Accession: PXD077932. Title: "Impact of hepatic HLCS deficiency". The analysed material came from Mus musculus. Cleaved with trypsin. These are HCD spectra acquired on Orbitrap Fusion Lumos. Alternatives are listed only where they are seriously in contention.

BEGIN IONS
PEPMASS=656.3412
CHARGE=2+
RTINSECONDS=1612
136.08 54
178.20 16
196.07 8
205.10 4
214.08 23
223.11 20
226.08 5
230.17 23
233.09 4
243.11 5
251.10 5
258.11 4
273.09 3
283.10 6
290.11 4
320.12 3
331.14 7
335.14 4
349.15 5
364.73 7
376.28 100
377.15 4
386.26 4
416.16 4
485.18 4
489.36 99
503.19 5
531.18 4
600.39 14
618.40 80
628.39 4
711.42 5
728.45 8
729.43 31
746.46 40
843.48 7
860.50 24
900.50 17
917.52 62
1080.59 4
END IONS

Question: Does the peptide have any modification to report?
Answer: Yes. Modification list: a TMT 6/10/11-plex tag on K10.

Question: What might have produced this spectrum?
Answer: GSSYGNQELK[+229.1629]
Reliability: 99%

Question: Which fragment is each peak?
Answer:
376.28  y1
489.36  y2
618.40  y3
746.46  y4
860.50  y5
917.52  y6
1080.59  y7
600.39  y3-H2O
728.45  y4-H2O
729.43  y4-NH3
843.48  y5-NH3
900.50  y6-NH3
214.08  b3-H2O
377.15  b4-H2O
223.11  int SY-CO
233.09  int SY-H2O
243.11  int NQ
251.10  int SY
258.11  int QE
335.14  int YGN
136.08  imm(Y)
230.17  cleaved tag

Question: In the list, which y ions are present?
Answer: y1, y2, y3, y4, y5, y6 and y7.

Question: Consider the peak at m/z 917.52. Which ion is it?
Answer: The ion at m/z 917.52 is y6, corresponding to the last 6 residues (GNQELK), charge 1+.